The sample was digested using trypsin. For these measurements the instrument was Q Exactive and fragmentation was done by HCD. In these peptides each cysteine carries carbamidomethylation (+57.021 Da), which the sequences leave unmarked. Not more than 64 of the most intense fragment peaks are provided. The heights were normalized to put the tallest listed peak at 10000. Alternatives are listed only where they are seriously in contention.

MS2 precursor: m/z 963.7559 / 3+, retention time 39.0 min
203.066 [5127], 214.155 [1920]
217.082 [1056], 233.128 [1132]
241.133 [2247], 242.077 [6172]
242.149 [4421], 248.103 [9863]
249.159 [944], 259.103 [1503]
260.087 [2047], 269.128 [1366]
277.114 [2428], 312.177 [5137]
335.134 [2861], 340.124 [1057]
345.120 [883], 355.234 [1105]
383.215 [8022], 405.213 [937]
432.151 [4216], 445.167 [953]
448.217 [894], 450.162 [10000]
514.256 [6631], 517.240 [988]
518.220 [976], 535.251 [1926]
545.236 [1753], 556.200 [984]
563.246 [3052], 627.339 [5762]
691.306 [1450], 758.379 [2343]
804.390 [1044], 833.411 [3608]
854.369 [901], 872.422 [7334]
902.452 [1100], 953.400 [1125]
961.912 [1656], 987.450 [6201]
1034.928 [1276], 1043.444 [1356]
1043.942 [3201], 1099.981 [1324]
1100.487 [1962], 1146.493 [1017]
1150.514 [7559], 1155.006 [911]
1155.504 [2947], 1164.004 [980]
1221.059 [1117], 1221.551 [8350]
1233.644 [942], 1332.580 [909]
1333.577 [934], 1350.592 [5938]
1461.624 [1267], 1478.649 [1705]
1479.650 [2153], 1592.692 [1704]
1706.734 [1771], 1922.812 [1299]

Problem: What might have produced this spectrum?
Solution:
  DSGW[Trp->Kynurenin]IQLYSENNQEAYDNMLMAHR (0.90)

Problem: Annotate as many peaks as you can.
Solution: 203.066 = b2 | 214.155 = int. IQ-CO | 217.082 = int. SE | 242.077 = b3-H2O | 242.149 = int. IQ | 248.103 = int. GW[Trp->Kynurenin] | 260.087 = b3 | 312.177 = y2 | 335.134 = int. SGW[Trp->Kynurenin] | 355.234 = int. IQL | 383.215 = y3 | 405.213 = int. QLY | 432.151 = b4-H2O | 445.167 = int. SENN | 448.217 = int. SGW[Trp->Kynurenin]I | 450.162 = b4 | 514.256 = y4 | 535.251 = a5 | 545.236 = b5-H2O | 563.246 = b5 | 627.339 = y5 | 691.306 = b6 | 758.379 = y6 | 804.390 = b7 | 872.422 = y7 | 953.400 = y16-NH3++ | 961.912 = y16++ | 987.450 = y8 | 1034.928 = y17-NH3++ | 1043.444 = y17++ | 1043.942 = y17++ isotope | 1099.981 = y18++ | 1100.487 = y18++ isotope | 1150.514 = y9 | 1155.006 = y19-H2O++ | 1155.504 = y19-NH3++ | 1164.004 = y19++ | 1221.551 = y10 | 1332.580 = y11-H2O | 1333.577 = y11-H2O isotope | 1350.592 = y11 | 1461.624 = y12-NH3 | 1478.649 = y12 | 1479.650 = y12 isotope | 1592.692 = y13 | 1706.734 = y14 | 1922.812 = y16

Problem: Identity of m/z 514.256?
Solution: The peak at m/z 514.256 belongs to y4, i.e. the last 4 residues (MAHR), charge 1+.

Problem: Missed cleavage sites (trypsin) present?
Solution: Zero missed sites.

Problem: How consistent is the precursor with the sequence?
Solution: Compared with the calculated m/z (963.7571), the error amounts to -1.2 ppm.